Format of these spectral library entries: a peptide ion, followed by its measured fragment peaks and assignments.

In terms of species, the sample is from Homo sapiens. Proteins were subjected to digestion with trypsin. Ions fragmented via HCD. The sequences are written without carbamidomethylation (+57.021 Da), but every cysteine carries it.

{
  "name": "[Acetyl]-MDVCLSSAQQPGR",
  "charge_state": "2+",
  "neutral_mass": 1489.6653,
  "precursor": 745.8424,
  "peak_mz": [110.675, 110.683, 112.556, 130.087, 136.076, 143.278, 146.064, 148.545, 158.093, 169.098, 172.108, 174.059, 174.587, 175.119, 187.108, 213.087, 216.098, 241.082, 284.010, 284.124, 289.086, 312.160, 313.023, 329.194, 340.150, 360.160, 368.655, 388.155, 391.159, 409.173, 439.241, 440.227, 457.176, 457.251, 472.277, 489.146, 557.909, 561.263, 567.303, 570.266, 585.310, 602.234, 656.350, 657.342, 671.263, 743.380, 748.288, 801.283, 813.388, 830.411, 943.492, 1044.490, 1092.498, 1102.833, 1104.516, 1278.527],
  "I": [3.0, 3.3, 1.7, 1.9, 1.9, 1.9, 4.1, 1.7, 2.5, 4.3, 2.2, 16.9, 2.2, 18.1, 12.3, 6.4, 4.6, 23.8, 2.6, 10.7, 22.7, 13.0, 4.3, 100.0, 27.3, 13.4, 2.5, 16.7, 2.9, 15.0, 3.9, 4.2, 20.6, 17.5, 4.4, 20.3, 2.8, 2.9, 3.4, 4.5, 18.1, 3.3, 21.8, 4.9, 4.9, 34.9, 3.3, 3.7, 5.2, 51.2, 22.9, 17.0, 11.4, 3.2, 5.6, 3.2],
  "ann": ["", "", "", "", "", "", "a1", "", "y1-NH3", "", "", "b1", "", "y1", "", "", "", "", "", "", "b2", "", "", "y3", "", "a3", "", "b3", "", "", "y4-H2O", "y4-NH3", "", "y4", "", "", "", "", "", "", "y5", "", "y6", "", "", "y7", "", "", "y8-NH3", "y8", "y9", "", "", "", "", ""]
}
ID confidence: firm, 99%